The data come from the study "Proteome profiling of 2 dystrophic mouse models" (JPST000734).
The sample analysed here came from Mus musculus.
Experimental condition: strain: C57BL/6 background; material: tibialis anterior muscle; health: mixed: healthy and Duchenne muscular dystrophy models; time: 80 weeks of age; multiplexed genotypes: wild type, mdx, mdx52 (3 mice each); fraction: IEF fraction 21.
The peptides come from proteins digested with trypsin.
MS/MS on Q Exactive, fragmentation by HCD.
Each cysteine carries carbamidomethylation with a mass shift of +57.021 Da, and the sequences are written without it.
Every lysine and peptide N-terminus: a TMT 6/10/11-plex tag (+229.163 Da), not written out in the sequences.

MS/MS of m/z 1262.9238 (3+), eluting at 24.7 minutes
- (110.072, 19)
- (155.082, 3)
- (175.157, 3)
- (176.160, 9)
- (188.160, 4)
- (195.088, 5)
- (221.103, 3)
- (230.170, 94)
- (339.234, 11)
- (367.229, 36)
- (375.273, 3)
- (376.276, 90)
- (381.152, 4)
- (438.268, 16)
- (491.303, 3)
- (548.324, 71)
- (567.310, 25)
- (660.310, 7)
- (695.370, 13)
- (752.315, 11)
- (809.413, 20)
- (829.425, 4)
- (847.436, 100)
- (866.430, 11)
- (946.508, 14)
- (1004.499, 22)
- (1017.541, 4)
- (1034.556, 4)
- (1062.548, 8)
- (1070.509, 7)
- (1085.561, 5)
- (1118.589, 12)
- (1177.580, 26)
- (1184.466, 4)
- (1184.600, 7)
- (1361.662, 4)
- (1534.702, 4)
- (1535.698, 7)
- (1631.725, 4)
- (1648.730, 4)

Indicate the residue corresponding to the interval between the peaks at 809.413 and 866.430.
Gap of 57.017 observed, consistent with residue mass 57.021 for glycine (G).

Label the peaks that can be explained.
- y1, 376.276
- y2, 491.303
- y3, 548.324
- y6, 847.436
- y7, 946.508
- y8, 1017.541
- y9, 1118.589
- y12, 1361.662
- b1, 367.229
- b2, 438.268
- b3, 567.310
- b4, 695.370
- b5, 809.413
- b6, 866.430
- b8, 1062.548
- b9, 1177.580
- b13, 1534.702
- y6-18, 829.425
- b14-17, 1631.725
- a1, 339.234
- a8, 1034.556
- internal-GP, 155.082
- internal-HG, 195.088
- internal-HGAD, 381.152
- Imm-H, 110.072
- intact tag, 230.170

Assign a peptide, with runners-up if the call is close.
* HAEQNGPVDGQGDNPGSQAAEHGADTAVPSDGDK (99%)

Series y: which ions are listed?
y1, y2, y3, y6, y7, y8, y9 and y12.

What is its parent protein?
Heat shock 70 kDa protein 4 (Hspa4, Q61316), residues 800 to 833.